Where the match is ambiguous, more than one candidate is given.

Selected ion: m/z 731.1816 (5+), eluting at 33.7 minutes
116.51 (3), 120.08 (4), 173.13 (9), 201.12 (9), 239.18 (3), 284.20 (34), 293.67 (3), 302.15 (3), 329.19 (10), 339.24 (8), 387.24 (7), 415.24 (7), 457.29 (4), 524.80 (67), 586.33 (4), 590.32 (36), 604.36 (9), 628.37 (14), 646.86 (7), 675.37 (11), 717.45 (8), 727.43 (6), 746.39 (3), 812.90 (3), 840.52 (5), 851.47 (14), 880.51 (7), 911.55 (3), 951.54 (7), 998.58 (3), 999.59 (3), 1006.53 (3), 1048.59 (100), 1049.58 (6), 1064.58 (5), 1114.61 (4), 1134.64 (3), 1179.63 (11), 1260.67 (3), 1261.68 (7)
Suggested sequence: GFNLHQWEDLLAPKPPPAPKPESGGTAETPADKR
Match probability: 60%
Runners-up: none in contention
Measured neutral mass: 3650.872 Da
Fragment matches:
116.51 3 ?
120.08 4 immonium F
173.13 9 ?
201.12 9 ?
239.18 3 ?
284.20 34 ?
293.67 3 y5++
302.15 3 ?
329.19 10 ?
339.24 8 ?
387.24 7 ?
415.24 7 ?
457.29 4 ?
524.80 67 ?
586.33 4 y5
590.32 36 ?
604.36 9 ?
628.37 14 ?
646.86 7 ?
675.37 11 ?
717.45 8 ?
727.43 6 ?
746.39 3 b20+++
812.90 3 ?
840.52 5 ?
851.47 14 ?
880.51 7 ?
911.55 3 ?
951.54 7 ?
998.58 3 ?
999.59 3 ?
1006.53 3 b18++
1048.59 100 ?
1049.58 6 ?
1064.58 5 ?
1114.61 4 ?
1134.64 3 ?
1179.63 11 ?
1260.67 3 ?
1261.68 7 ?
Likely co-fragmented peptide: IGIMPAYIFKPGR, charge 2, m/z 731.92; its peaks: b3 284.20, y3 329.19, b4 415.24, y4 457.29, y5 604.36, y7 880.51, y8 951.54, y9 1048.59, b10 1134.64, y10 1179.63

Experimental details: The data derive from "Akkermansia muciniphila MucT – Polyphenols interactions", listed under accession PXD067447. This one is from Akkermansia muciniphila ATCC BAA-835. Conditions of this sample: strain: MucT (ATCC BAA-835); material: cells; medium: basal medium; treatment: vehicle control; time: 21 h. For digestion, trypsin was used. Instrument used: Orbitrap Exploris 480. Fragmentation used: HCD.